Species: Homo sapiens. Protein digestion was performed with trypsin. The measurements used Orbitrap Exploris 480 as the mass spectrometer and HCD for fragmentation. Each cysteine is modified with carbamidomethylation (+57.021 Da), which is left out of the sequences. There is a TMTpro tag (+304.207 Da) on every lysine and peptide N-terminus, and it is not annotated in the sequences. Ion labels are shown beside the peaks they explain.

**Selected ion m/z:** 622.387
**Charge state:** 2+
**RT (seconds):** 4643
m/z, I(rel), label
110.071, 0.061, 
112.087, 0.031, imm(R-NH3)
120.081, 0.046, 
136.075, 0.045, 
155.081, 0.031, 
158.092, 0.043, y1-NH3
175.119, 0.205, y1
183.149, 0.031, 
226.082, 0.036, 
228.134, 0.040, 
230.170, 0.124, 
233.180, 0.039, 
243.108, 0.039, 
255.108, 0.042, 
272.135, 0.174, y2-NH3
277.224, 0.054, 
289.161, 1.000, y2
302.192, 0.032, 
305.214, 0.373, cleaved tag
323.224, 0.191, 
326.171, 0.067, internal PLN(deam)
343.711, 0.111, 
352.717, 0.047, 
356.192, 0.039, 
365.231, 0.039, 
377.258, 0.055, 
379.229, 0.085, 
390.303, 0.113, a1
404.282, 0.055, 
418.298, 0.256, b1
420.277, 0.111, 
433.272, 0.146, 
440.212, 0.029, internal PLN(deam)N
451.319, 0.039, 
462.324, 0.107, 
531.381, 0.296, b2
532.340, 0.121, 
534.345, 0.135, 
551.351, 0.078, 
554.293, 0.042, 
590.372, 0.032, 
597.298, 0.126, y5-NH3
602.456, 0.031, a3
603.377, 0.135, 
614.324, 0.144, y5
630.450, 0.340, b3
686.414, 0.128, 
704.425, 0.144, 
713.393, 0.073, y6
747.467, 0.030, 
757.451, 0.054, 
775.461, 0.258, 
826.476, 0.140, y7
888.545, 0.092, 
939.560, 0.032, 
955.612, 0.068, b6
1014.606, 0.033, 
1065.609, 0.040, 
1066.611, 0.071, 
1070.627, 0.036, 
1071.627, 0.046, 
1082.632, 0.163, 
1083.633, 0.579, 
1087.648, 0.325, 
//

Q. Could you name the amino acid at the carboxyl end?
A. Arginine (R)

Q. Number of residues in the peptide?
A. Residues: 8.

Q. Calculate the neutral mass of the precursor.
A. Subtract 1.00728 from the m/z and multiply the result by 2: 1242.759 Da.

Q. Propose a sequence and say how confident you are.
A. IIVPLN(deam)NR
Estimated confidence: confident
Could also be: none found

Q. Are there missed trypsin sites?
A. None present.

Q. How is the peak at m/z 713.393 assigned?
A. The ion at m/z 713.393 is y6, corresponding to the last 6 residues (VPLNNR), charge 1+.

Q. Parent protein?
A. Immunoglobulin J chain (JCHAIN, P01591), residues 62 to 69.

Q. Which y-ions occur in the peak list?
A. y1, y2, y5, y6 and y7.